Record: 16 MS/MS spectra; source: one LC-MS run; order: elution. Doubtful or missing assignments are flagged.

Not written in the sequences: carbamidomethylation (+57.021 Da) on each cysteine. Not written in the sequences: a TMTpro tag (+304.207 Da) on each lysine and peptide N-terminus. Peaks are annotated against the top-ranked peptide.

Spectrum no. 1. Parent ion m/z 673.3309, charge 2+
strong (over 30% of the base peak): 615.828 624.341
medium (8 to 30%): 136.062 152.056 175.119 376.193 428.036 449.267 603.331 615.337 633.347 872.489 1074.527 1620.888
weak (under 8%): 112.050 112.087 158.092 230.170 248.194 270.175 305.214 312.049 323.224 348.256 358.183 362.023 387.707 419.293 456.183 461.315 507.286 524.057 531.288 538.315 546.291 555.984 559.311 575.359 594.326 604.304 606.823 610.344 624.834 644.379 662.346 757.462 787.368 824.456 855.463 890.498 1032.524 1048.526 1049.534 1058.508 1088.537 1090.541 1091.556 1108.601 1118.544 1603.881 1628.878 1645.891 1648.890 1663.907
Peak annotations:
parent-H3PO4^2 624.341
y4 376.193
b5-H3PO4 872.489
y1 175.119
b3-H3PO4 644.379
R-NH3 immonium 112.087
b1 461.315
y8-H3PO4 787.368
cleaved tag 305.214
y6 604.304
b2 575.359
y4-H2O 358.183
y1-NH3 158.092
b4-H3PO4 757.462
Putative IDs:
* RNS[Phospho]LDGGSR - high

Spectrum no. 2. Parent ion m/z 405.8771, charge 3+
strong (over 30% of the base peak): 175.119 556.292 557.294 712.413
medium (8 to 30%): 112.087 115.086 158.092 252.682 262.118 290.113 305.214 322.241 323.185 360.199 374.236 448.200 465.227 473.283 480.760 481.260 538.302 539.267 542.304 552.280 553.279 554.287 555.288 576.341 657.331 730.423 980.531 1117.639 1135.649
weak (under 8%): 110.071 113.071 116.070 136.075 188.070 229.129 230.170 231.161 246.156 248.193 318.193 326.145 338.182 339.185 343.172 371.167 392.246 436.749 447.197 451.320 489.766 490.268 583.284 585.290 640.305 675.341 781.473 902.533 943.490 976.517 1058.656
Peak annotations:
y1 175.119
y1-NH3 158.092
y5-H3PO4 542.304
y3 360.199
y6-H3PO4 657.331
R-NH3 immonium 112.087
cleaved tag 305.214
y4 473.283
b3-H3PO4^2 323.185
b2 576.341
y2 246.156
y3-NH3 343.172
b1^2 231.161
y2-NH3 229.129
b5-H3PO4^2 436.749
Putative IDs:
* RDS[Phospho]LNAR - high

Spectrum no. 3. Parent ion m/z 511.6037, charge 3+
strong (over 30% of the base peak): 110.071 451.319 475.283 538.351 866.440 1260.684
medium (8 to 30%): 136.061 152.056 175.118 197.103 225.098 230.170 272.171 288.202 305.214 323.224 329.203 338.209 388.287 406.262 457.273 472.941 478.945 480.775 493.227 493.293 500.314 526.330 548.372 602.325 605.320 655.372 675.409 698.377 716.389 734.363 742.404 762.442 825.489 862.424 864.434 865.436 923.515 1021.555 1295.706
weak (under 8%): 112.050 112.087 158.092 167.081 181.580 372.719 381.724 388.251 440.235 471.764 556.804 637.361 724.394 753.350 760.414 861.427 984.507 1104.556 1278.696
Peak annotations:
y2 538.351
H immonium 110.071
b2-H3PO4 475.283
y1 451.319
cleaved tag 305.214
y3^2 338.209
int. SH 225.098
y3 675.409
y3-H2O^2 329.203
parent-H3PO4^3 478.945
y6^2 480.775
b1 406.262
y4 762.442
int. SH-CO 197.103
b5-H3PO4 760.414
y4^2 381.724
y6-H2O^2 471.764
y4-H2O^2 372.719
b4-H2O 753.350
b7-H3PO4 984.507
Putative IDs:
* TS[Phospho]PTSHSK - fairly high

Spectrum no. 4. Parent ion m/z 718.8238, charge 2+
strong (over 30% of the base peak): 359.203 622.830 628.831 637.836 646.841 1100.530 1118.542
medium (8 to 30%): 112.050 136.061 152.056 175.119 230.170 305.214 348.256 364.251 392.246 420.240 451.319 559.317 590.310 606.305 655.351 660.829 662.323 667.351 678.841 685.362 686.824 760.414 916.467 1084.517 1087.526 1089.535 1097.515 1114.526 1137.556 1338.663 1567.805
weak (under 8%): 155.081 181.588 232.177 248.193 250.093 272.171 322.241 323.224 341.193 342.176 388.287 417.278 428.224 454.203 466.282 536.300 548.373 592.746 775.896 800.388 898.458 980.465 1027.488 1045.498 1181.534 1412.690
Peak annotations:
y3 359.203
b3-CH4SO 590.310
y1 175.119
y7-H3PO4 685.362
cleaved tag 305.214
b5-CH4SO 760.414
parent-CH4SO^2 686.824
b1 392.246
a1 364.251
b7-H3PO4 980.465
y4-H3PO4 428.224
y3-H2O 341.193
y3-NH3 342.176
y8-H3PO4 800.388
Putative IDs:
* SM[Oxidation]DLGSS[Phospho]PSR - fairly high

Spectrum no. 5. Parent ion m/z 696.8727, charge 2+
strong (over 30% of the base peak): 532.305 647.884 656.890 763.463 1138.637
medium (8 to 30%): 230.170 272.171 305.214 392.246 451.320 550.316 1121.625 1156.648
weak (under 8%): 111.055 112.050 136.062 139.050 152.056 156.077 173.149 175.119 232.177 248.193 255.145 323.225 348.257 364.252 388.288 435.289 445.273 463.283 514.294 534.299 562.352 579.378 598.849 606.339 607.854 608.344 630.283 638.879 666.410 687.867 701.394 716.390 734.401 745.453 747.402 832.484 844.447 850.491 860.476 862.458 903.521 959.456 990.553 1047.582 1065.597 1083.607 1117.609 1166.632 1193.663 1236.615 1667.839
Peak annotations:
parent-H3PO4^2 647.884
b3-H3PO4 532.305
y4 763.463
y1 451.320
b1 392.246
cleaved tag 305.214
b2 463.283
y2 579.378
y6-H3PO4 903.521
y5-H3PO4 832.484
b6-H3PO4 844.447
y3 666.410
y4-H2O 745.453
b5-H3PO4 716.390
y2-NH3 562.352
a1 364.252
b2-H2O 445.273
a2 435.289
parent-H2O^2 687.867
b3 630.283
Putative IDs:
* SAS[Phospho]PSQK - high

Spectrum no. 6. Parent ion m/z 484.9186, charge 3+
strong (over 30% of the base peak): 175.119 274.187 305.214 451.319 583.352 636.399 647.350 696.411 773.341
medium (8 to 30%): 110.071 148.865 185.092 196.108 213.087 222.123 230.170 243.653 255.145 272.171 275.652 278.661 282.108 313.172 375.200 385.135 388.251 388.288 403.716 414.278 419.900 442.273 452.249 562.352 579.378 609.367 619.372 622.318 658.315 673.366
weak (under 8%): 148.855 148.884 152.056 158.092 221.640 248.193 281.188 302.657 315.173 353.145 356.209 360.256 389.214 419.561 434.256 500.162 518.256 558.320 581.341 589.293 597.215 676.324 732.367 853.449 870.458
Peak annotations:
y1 451.319
cleaved tag 305.214
y3 636.399
y3-NH3 619.372
b1 452.249
y2 579.378
y2-NH3 562.352
b3-H3PO4 622.318
Putative IDs:
* M[Oxidation]TS[Phospho]PGQK - medium
* M[Oxidation]T[Phospho]SPGQK - very low
Same sequence; the site is what is uncertain.

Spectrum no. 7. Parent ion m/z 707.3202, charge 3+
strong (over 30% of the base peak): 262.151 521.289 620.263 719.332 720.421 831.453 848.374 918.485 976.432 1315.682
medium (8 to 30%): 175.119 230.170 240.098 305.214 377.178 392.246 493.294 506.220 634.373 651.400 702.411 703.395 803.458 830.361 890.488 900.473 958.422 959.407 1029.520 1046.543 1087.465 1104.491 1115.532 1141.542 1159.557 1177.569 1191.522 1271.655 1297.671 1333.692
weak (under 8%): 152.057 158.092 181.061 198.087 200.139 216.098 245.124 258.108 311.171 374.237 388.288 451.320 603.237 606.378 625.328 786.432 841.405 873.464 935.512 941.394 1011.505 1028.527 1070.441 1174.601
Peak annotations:
y2 262.151
b2 521.289
b5-H3PO4 831.453
y7 848.374
y6 719.332
y8 976.432
y5 620.263
b6-H3PO4 918.485
y8-NH3 959.407
b3 634.373
b1 392.246
b7-H3PO4 1046.543
y1 175.119
b4-H3PO4 703.395
y9-NH3 1087.465
y10 1191.522
y3 377.178
y7-H2O 830.361
y9 1104.491
cleaved tag 305.214
int. QE-H2O 240.098
y4 506.220
y8-H2O 958.422
a2 493.294
int. QS 216.098
a3 606.378
y5-NH3 603.237
b8-H3PO4 1174.601
y2-NH3 245.124
int. QS-H2O 198.087
int. QE 258.108
y1-NH3 158.092
Putative IDs:
* SELS[Phospho]QSQQEVNEDSR - high

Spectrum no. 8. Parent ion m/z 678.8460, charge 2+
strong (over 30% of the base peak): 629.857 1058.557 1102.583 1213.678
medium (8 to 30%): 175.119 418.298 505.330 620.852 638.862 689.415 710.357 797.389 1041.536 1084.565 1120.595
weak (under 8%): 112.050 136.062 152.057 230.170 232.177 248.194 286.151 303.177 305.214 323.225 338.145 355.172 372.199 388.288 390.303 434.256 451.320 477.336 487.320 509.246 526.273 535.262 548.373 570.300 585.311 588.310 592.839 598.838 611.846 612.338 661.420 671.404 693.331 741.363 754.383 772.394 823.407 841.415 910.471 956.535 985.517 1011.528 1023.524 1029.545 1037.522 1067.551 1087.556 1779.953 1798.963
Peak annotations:
parent-H3PO4^2 629.857
b1 418.298
b4 689.415
b2 505.330
y1 175.119
cleaved tag 305.214
y2 303.177
y7-H3PO4 754.383
a1 390.303
y8-H3PO4 841.415
b4-H2O 671.404
a4 661.420
y5-H3PO4 570.300
b7-H3PO4 956.535
b2-H2O 487.320
y3-H3PO4 372.199
a2 477.336
y2-NH3 286.151
Putative IDs:
* LSPSPTS[Phospho]QR - medium
* LSPS[Phospho]PTSQR - very low
* LSPSPT[Phospho]SQR - very low
Same sequence; the site is what is uncertain.

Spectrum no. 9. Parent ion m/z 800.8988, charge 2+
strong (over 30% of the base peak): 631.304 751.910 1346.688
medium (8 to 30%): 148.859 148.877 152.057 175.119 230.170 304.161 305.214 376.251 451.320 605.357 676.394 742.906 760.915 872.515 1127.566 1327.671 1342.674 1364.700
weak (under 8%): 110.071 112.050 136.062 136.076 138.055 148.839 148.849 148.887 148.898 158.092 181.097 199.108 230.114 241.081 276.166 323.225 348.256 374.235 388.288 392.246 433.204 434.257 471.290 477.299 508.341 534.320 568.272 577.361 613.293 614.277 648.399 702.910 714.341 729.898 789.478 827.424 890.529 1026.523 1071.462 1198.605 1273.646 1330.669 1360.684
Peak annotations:
parent-H3PO4^2 751.910
y5 631.304
y1 175.119
b7-H3PO4 872.515
b5 676.394
b4 605.357
y2 304.161
cleaved tag 305.214
b1 376.251
y11-H3PO4 1127.566
b6 789.478
a1 348.256
b3 534.320
y6-H3PO4 714.341
b2 477.299
y10-H3PO4 1026.523
y5-NH3 614.277
y1-NH3 158.092
y5-H2O 613.293
a4 577.361
y7-H3PO4 827.424
y3 433.204
int. TGA 230.114
int. PT-H2O 181.097
a5 648.399
int. PT 199.108
Putative IDs:
* ATGAALT[Phospho]PTEER - high

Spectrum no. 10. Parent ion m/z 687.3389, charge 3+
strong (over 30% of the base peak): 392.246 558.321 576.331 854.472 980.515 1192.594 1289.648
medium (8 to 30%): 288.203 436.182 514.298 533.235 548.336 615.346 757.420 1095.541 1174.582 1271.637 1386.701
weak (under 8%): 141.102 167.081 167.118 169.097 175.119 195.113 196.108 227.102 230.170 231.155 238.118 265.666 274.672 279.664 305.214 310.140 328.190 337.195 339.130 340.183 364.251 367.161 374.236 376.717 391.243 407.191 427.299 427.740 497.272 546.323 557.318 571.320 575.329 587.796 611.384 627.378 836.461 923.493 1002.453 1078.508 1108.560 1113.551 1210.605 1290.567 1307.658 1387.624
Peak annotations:
b3 576.331
b3-H2O 558.321
y12-H3PO4 1192.594
y13-H3PO4 1289.648
y8 854.472
y10-H3PO4 980.515
b1 392.246
a3 548.336
y2 288.203
y4 514.298
y5 615.346
y11-H3PO4 1095.541
y7 757.420
y14-H3PO4 1386.701
y1 175.119
y4-NH3 497.272
y13 1387.624
int. PPPD 407.191
int. PPD 310.140
b9-H3PO4 1108.560
y9-H3PO4 923.493
int. PPDG 367.161
cleaved tag 305.214
int. PE 227.102
y8^2 427.740
a1 364.251
int. PA 169.097
int. PA-CO 141.102
int. PP 195.113
y12 1290.567
int. PP-CO 167.118
y8-H2O 836.461
Putative IDs:
* SPSPPPDGS[Phospho]PAATPEIR - high

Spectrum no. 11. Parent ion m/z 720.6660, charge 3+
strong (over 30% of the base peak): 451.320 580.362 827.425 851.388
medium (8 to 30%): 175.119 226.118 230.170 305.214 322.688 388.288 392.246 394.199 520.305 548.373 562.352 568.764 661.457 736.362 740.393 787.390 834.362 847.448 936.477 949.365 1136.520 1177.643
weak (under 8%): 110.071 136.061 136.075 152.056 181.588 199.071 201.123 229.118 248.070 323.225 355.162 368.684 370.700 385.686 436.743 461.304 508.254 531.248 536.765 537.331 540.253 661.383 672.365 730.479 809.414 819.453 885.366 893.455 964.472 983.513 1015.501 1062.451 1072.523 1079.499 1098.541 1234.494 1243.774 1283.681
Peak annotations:
b5-H3PO4 851.388
y1 451.320
y4 827.425
y2 580.362
y3 740.393
cleaved tag 305.214
b8-H3PO4 1136.520
b2 520.305
b1 392.246
b5 949.365
b4-H3PO4 736.362
y2-H2O 562.352
b6-H3PO4 964.472
int. DI-CO 201.123
y3^2 370.700
int. SC 248.070
y7 1098.541
b7-H3PO4 1079.499
y6 983.513
b8 1234.494
y4-H2O 809.414
b5-CH4SO 885.366
b6 1062.451
int. DI 229.118
Putative IDs:
* SQS[Phospho]M[Oxidation]DIDGVSCEK - high

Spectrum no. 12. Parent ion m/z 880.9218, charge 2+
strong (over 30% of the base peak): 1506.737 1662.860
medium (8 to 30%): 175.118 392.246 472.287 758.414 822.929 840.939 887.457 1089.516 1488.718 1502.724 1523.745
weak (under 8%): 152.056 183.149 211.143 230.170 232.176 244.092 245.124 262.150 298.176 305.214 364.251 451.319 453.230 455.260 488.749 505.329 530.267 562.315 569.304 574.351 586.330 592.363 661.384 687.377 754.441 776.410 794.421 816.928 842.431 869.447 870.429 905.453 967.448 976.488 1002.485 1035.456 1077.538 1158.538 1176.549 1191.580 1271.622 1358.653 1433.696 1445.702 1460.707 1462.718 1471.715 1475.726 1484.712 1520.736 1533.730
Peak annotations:
y8 887.457
y7 758.414
y4 472.287
b1 392.246
y1 175.118
y10 1089.516
b9-H3PO4 1191.580
b5-H3PO4 776.410
y4-NH3 455.260
y11-H3PO4 1158.538
y8-H2O 869.447
y8-NH3 870.429
y12-H3PO4 1271.622
b3-H3PO4 574.351
cleaved tag 305.214
y5 586.330
y5-NH3 569.304
b6-H3PO4 905.453
y6 687.377
y2 262.150
b7-H3PO4 976.488
y9 1002.485
y2-NH3 245.124
b2 505.329
a1 364.251
b4-H3PO4 661.384
int. PIS 298.176
b8-H3PO4 1077.538
Putative IDs:
* SLS[Phospho]SDEATNPISR - fairly high
* SLSS[Phospho]DEATNPISR - very low
Same sequence; the site is what is uncertain.

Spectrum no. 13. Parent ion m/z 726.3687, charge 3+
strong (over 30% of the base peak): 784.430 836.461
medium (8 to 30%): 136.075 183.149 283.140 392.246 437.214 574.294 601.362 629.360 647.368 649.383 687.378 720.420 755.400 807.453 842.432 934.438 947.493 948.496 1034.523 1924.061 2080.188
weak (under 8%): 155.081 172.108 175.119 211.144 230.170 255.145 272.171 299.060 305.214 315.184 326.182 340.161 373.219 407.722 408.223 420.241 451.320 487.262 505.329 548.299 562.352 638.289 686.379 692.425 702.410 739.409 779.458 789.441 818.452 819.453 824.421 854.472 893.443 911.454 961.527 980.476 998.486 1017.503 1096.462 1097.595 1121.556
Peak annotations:
y8-H3PO4 836.461
b6 807.453
y8 934.438
b1 392.246
b4 649.383
b5 720.420
int. PGQ 283.140
int. PGPGQ 437.214
y3 373.219
y1 175.119
b6-H2O 789.441
y7-H3PO4 739.409
b3 562.352
cleaved tag 305.214
a6 779.458
b2 505.329
b10-H2O 1097.595
int. GPGQ 340.161
a5 692.425
b8 961.527
b5-H2O 702.410
Putative IDs:
* SIGSASPGPGQPPLSS[Phospho]PTR - medium
* SIGSASPGPGQPPLS[Phospho]SPTR - very low
Same sequence; the site is what is uncertain.

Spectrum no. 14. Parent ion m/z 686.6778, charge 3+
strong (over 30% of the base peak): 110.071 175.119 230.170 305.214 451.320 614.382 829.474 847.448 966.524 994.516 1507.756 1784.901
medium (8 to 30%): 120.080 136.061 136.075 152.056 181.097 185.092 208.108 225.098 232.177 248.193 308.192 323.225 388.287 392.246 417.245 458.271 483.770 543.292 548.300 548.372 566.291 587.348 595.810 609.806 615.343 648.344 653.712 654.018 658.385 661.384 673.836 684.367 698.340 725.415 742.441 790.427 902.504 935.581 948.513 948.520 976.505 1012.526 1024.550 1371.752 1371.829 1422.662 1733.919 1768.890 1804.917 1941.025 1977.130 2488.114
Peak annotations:
y1 451.320
H immonium 110.071
y2 614.382
y4 829.474
cleaved tag 305.214
b7-H3PO4 994.516
y5 966.524
b6-H3PO4 847.448
y3 742.441
F immonium 120.080
b1 392.246
y3-NH3 725.415
b3-H3PO4 548.300
y5-H2O 948.520
b4-H3PO4 661.384
parent-H3PO4^3 654.018
y5^2 483.770
Y immonium 136.075
b10-H3PO4^2 673.836
b5-H3PO4 790.427
b8-H3PO4^2 566.291
int. HS 225.098
b9-H3PO4^2 609.806
Putative IDs:
* SSS[Phospho]LEGFHSQYK - low
* SS[Phospho]SLEGFHSQYK - low
Same sequence; the site is what is uncertain.

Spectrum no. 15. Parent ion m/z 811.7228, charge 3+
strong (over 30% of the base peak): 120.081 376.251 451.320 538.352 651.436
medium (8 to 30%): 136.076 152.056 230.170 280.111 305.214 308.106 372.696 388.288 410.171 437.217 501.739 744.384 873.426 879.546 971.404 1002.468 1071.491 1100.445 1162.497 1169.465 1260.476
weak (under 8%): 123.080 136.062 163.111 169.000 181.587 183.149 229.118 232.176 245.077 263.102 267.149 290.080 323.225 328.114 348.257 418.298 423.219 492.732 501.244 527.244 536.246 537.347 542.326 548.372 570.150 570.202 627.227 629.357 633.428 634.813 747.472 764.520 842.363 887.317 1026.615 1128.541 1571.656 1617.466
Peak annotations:
y2 538.352
b1 376.251
y1 451.320
F immonium 120.081
y3 651.436
b6-H3PO4 873.426
b7-H3PO4 1002.468
cleaved tag 305.214
b5-H3PO4 744.384
b7 1100.445
int. FFD 410.171
b8 1260.476
int. CF-CO 280.111
int. CF 308.106
b6 971.404
y5 879.546
b8-H3PO4 1162.497
b5 842.363
b4-H3PO4 629.357
int. DE 245.077
int. CFFD 570.202
y6 1026.615
int. FD 263.102
a1 348.257
int. DL 229.118
y4 764.520
b11-H3PO4 1571.656
y3-H2O 633.428
b3-H3PO4 542.326
int. EC 290.080
Putative IDs:
* APS[Phospho]SDEECFFDLLSK - medium
* APSS[Phospho]DEECFFDLLSK - very low
Same sequence; the site is what is uncertain.

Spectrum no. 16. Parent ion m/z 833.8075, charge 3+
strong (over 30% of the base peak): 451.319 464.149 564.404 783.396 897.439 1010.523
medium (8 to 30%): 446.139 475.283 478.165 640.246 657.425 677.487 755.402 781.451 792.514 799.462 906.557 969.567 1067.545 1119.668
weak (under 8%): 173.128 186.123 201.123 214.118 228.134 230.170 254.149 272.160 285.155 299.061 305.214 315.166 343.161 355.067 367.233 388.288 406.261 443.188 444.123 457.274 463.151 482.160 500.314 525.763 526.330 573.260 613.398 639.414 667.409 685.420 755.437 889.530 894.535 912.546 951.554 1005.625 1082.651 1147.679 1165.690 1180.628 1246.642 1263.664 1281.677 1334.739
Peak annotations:
y1 451.319
b5 897.439
y2 564.404
b6 1010.523
b4 783.396
b2-H3PO4 475.283
b7 1067.545
y5 906.557
a4 755.402
y3 677.487
b5-H3PO4 799.462
y4 792.514
y7 1119.668
b7-H3PO4 969.567
int. VN 214.118
int. IN 228.134
b8 1180.628
b9-H2O 1263.664
cleaved tag 305.214
b4-H3PO4 685.420
int. GLT-H2O 254.149
y6 1005.625
b2 573.260
int. VN-CO 186.123
b1 406.261
int. TV 201.123
b6-H3PO4 912.546
int. TVN 315.166
int. NDL 343.161
int. TV-CO 173.128
b8-H3PO4 1082.651
b9 1281.677
int. GLT 272.160
int. NVND 443.188
int. NLG 285.155
y5-NH3 889.530
Putative IDs:
* TS[Phospho]PINLGLTVNVNDLLK - high

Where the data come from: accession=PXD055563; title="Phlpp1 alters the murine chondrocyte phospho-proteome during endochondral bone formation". Sample: Mus musculus. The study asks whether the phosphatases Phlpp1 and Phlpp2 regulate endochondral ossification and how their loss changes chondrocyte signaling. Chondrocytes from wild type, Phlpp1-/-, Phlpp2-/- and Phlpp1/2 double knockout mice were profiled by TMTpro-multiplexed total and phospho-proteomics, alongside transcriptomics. Digestion protease: trypsin. Instrument | Orbitrap Fusion Lumos.